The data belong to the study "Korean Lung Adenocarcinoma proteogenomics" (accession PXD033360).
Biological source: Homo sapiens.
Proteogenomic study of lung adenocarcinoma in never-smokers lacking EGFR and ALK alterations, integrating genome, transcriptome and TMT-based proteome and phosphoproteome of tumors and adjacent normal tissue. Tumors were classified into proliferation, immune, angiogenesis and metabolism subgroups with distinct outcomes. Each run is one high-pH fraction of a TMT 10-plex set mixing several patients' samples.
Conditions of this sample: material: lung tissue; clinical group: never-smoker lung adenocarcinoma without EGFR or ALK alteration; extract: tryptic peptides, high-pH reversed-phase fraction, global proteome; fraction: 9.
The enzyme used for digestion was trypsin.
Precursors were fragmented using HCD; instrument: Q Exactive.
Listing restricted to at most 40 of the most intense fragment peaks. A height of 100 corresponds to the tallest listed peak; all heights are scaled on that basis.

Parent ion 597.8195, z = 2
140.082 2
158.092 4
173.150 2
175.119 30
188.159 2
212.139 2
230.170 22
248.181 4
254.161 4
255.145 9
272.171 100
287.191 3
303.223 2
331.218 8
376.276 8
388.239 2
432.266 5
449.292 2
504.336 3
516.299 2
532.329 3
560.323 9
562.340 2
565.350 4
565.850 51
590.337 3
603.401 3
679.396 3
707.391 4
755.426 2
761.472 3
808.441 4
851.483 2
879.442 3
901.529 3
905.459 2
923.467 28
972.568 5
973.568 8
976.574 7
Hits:
#1 (tmt)-TTQFTDPR - 99%
Molecular formula: C49[13C]4H84N13[15N]O17
Matched intensity: 65%
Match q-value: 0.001
Ion assignments: 158.092 y1-NH3, 175.119 y1, 230.170 intact tag, 254.161 y2-H2O, 255.145 y2-NH3, 272.171 y2, 303.223 a1, 331.218 b1, 432.266 b2, 532.329 a3, 560.323 b3, 679.396 a4, 707.391 b4, 808.441 b5, 905.459 b6-H2O, 923.467 b6